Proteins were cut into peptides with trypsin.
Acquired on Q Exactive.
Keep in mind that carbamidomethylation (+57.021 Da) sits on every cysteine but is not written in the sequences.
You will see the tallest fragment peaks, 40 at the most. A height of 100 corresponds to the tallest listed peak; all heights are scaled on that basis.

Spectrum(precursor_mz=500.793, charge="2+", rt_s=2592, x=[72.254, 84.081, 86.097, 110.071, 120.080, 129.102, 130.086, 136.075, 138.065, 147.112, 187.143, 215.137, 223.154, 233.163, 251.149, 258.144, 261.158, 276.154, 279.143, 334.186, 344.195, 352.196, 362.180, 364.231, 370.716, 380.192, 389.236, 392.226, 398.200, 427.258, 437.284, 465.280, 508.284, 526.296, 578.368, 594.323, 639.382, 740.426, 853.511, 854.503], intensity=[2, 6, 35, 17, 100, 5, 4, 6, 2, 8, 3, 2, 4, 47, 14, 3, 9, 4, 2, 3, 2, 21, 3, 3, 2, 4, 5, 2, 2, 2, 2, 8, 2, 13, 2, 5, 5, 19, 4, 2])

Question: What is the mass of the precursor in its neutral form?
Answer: In daltons, 999.571, from (m/z − 1.00728) × 2.

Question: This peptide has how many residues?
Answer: Number of residues: 8.

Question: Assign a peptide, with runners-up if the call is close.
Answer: FLTIHLEK (high, 99%)

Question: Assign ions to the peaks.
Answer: imm K-17 (84.081) | imm L/I (86.097) | imm H (110.071) | imm F (120.080) | y1-18 (129.102) | y1-17 (130.086) | y1 (147.112) | int LT-28 (187.143) | int LT (215.137) | int IH-28 (223.154) | a2 (233.163) | int IH (251.149) | y2-18 (258.144) | b2 (261.158) | y2 (276.154) | int TIH-18 (334.186) | b3-18 (344.195) | int TIH (352.196) | int HLE-18 (362.180) | int IHL (364.231) | y6^2+ (370.716) | int HLE (380.192) | y3 (389.236) | y7^2+ (427.258) | int LTIH (465.280) | y4-18 (508.284) | y4 (526.296) | y5 (639.382) | y6 (740.426) | y7 (853.511)

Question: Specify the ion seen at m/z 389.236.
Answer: The m/z 389.236 peak is y3, meaning the last 3 residues (LEK), charge 1+.

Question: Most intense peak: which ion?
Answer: For m/z 120.080, the assignment is imm F: the immonium ion of phenylalanine.

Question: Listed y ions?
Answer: y1, y2, y3, y4, y5, y6 and y7.